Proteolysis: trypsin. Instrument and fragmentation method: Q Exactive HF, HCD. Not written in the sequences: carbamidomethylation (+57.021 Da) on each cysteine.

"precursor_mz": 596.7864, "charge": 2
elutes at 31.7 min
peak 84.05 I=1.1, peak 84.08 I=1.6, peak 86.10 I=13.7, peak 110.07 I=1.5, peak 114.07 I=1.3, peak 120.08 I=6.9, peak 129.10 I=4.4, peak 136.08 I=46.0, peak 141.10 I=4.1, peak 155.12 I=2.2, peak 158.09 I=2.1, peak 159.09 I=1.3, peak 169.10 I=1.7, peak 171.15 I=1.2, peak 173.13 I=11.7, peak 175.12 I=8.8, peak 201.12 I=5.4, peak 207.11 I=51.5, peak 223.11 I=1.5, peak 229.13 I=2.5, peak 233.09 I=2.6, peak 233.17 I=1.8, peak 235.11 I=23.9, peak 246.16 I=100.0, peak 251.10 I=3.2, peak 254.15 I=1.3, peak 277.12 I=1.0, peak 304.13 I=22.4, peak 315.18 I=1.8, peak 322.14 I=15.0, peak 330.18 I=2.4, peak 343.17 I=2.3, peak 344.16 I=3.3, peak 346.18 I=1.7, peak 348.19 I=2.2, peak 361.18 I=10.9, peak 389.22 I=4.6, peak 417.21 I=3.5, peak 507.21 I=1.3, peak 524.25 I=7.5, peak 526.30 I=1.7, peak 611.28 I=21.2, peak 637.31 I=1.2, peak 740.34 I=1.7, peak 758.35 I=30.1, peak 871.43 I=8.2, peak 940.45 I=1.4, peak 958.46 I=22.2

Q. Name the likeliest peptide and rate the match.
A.
1. AYSLFSYN[+0.9840]AR | 99%

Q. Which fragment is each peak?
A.
ion	m/z
y1	175.12
y2	246.16
y3	361.18
y4	524.25
y5	611.28
y6	758.35
y7	871.43
y8	958.46
b2	235.11
b3	322.14
y1-17	158.09
y2-17	229.13
y3-18	343.17
y3-17	344.16
y6-18	740.34
y8-18	940.45
b3-18	304.13
b4-18	417.21
a2	207.11
SL-28 internal	173.13
SL internal	201.12
YS-28 internal	223.11
YS-18 internal	233.09
YS internal	251.10
SLF-18 internal	330.18
SLF internal	348.19
immonium L/I	86.10
immonium F	120.08
immonium Y	136.08

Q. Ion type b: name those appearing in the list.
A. b2 and b3.

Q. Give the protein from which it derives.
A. Pentraxin family member (APCS, A0A452RBJ4, Ursus americanus), residues 65 to 74; it is shared, with other genes numbering 1.

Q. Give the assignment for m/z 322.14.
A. Assignment for m/z 322.14: b3, i.e. the first 3 residues (AYS), charge 1+.

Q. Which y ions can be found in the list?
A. y1, y2, y3, y4, y5, y6, y7 and y8.